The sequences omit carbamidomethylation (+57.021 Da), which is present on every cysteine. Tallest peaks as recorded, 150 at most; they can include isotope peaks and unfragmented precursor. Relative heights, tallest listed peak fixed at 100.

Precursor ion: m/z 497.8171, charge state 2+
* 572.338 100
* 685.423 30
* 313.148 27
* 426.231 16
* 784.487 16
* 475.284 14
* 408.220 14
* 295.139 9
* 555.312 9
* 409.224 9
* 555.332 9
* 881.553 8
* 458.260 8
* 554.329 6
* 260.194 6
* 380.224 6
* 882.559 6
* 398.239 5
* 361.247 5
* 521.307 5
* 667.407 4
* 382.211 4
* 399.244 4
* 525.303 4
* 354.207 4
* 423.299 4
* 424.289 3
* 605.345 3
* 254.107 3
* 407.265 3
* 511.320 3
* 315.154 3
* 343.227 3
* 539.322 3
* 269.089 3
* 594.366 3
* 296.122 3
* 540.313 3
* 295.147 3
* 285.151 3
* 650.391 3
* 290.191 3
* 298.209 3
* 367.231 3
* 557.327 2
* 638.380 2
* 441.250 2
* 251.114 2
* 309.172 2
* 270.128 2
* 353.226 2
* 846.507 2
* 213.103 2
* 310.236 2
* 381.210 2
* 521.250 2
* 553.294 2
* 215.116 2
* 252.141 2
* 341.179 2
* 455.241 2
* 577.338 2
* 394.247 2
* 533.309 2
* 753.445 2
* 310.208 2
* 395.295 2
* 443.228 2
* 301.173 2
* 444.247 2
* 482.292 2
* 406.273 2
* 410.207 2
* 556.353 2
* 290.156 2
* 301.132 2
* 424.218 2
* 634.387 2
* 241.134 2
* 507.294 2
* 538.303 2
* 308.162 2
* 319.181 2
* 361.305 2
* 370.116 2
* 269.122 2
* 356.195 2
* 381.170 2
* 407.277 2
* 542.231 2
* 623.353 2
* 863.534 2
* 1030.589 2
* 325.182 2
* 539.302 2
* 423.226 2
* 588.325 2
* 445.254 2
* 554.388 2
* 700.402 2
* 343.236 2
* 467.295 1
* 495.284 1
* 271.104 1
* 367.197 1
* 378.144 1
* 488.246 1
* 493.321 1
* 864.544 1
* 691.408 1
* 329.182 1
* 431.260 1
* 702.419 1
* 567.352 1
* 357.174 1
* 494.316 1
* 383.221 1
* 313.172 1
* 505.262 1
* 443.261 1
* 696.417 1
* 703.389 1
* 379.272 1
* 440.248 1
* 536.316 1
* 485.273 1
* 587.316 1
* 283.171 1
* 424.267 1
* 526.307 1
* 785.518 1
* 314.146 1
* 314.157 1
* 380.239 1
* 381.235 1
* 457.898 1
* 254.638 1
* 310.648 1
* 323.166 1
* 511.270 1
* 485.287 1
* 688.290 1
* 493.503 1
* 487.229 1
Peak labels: y_2 (260.194) | internal PNT-18 (295.139) | b_3 (310.208) | internal PNT (313.148) | internal IPN (325.182) | internal NTI (329.182) | y_3-18 (343.236) | y_3 (361.247) | internal PVIP (407.265) | b_4 (423.299) | internal IPNT (426.231) | y_4-17 (458.260) | y_4 (475.284) | internal PVIPN (521.307) | y_5-18 (554.329) | y_5-17 (555.312) | y_5 (572.338) | b_6 (634.387) | y_6-18 (667.407) | y_6 (685.423) | y_7 (784.487) | y_8-18 (863.534) | y_8-18 isotope (864.544) | y_8 (881.553) | y_8 isotope (882.559)
Proposed sequence: IPVIPNTIK (very high)
Mods: none | Chemical formula: C47H83N11O12 | Intensity explained: 54% | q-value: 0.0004 | Neutral mass: 993.620 Da

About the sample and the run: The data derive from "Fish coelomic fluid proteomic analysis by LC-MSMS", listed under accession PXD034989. Protease used: trypsin. Run on timsTOF Pro.